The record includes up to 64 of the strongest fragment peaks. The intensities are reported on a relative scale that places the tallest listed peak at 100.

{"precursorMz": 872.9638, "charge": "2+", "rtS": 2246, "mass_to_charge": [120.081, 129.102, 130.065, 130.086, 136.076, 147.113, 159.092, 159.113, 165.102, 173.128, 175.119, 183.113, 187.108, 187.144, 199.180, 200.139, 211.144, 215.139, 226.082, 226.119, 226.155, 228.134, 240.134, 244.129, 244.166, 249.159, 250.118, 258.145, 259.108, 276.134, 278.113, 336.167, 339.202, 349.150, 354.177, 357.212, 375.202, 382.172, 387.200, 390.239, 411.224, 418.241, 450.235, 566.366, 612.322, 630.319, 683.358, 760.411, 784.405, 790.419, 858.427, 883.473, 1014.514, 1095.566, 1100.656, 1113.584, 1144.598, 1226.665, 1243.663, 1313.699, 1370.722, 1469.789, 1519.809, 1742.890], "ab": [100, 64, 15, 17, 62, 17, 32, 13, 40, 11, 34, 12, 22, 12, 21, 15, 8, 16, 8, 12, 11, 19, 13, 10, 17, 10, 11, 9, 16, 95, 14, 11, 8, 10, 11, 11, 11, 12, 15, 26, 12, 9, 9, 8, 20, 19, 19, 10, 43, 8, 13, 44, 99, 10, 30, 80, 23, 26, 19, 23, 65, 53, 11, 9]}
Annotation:
| m/z | ion |
|---|---|
| 175.119 | y1 +R |
| 418.241 | y4 +SVG |
| 612.322 | y6 +GH |
| 683.358 | y7 +A |
| 784.405 | y8 +T |
| 883.473 | y9 +V |
| 1014.514 | y10 +M |
| 1113.584 | y11 +V |
| 1226.665 | y12 +L |
| 1313.699 | y13 +S |
| 1370.722 | y14 +G |
| 1469.789 | y15 +V |
| 276.134 | b2 +FQ |
| 375.202 | b3 +V |
| 1095.566 | y11-H2O |
| 790.419 | y16-H2O++ |
| 259.108 | b2-NH3 |
| 159.113 | int. SV-CO |
| 187.108 | int. SV |
| 200.139 | int. QV-CO |
| 226.119 | int. VGS-H2O |
| 228.134 | int. QV |
| 240.134 | int. GSL-H2O |
| 244.129 | int. VGS |
| 258.145 | int. GSL |
| 357.212 | int. VGSL |
| 120.081 | immonium F |
Matches:
  FQVGSLVMVTAGHSVGR [high]
Modifications: none | Calculated monoisotopic mass: 1743.9090 Da | Bonds covered: 12 of 16 | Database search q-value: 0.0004 | Protein: 40S ribosomal protein S4 (PF3D7_1105400, Q8IIU8) | Organism: Plasmodium falciparum

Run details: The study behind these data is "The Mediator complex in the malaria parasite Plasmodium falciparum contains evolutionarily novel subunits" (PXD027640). The analysed material came from Plasmodium falciparum 3D7. Conditions of this sample: strain: 3D7; genotype: PfMed31 HA-tagged; treatment: bait: PfMed31-HA. The digest was prepared with trypsin. The measurements were made on Q Exactive.